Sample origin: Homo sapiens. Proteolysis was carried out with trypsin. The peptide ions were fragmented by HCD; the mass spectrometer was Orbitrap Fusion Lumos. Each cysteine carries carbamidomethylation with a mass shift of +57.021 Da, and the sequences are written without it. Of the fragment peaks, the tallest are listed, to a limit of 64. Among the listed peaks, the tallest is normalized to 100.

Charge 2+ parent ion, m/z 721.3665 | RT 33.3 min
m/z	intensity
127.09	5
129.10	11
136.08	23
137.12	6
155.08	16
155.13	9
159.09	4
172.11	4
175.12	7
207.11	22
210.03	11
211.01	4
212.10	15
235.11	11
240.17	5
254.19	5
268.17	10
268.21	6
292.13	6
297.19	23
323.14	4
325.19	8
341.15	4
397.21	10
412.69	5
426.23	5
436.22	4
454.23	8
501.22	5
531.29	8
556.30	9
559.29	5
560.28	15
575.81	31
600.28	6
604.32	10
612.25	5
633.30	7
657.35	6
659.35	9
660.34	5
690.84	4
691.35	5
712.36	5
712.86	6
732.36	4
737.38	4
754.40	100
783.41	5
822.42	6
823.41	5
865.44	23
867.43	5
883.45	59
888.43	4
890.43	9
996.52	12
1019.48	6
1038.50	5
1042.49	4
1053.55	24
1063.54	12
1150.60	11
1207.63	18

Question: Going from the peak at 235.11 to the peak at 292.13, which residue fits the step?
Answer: Peak-to-peak difference 57.02; matches glycine (G), residue mass 57.02.

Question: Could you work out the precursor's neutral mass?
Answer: 1440.718 Da, the result of (m/z minus 1.00728) times 2.

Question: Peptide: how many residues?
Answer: It contains 14 residues.

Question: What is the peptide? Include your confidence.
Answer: AYGPGIEPTGNMVK[+8.0142], secure

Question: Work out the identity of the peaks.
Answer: y1 155.13 | y2 254.19 | y5 556.30 | y6 657.35 | y7 754.40 | y8 883.45 | y9 996.52 | y10 1053.55 | y11 1150.60 | y11++ 575.81 | y12 1207.63 | y12++ 604.32 | b2 235.11 | b3 292.13 | b6 559.29 | y1-H2O 137.12 | y7-NH3 737.38 | y8-H2O 865.44 | a2 207.11 | a6 531.29 | prec-H2O++ 712.36 | prec-NH3++ 712.86 | internal GP-CO 127.09 | internal GP 155.08 | internal GPG 212.10 | internal PGI 268.17 | internal GPGI 325.19 | internal PGIE 397.21 | internal PTGNM 501.22 | internal PTGNMV 600.28 | imm Y 136.08

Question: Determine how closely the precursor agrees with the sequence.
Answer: The computed m/z is 721.3654; the error is therefore +1.5 ppm.

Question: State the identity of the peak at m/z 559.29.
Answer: Ion b6 is the peak at m/z 559.29: the first 6 residues (AYGPGI), charge 1+.

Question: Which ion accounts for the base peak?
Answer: The peak at m/z 754.40 is the ion y7, which here means the last 7 residues (PTGNMVK), charge 1+.

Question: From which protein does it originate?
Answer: Filamin-A (FLNA, P21333), residues 286 to 299.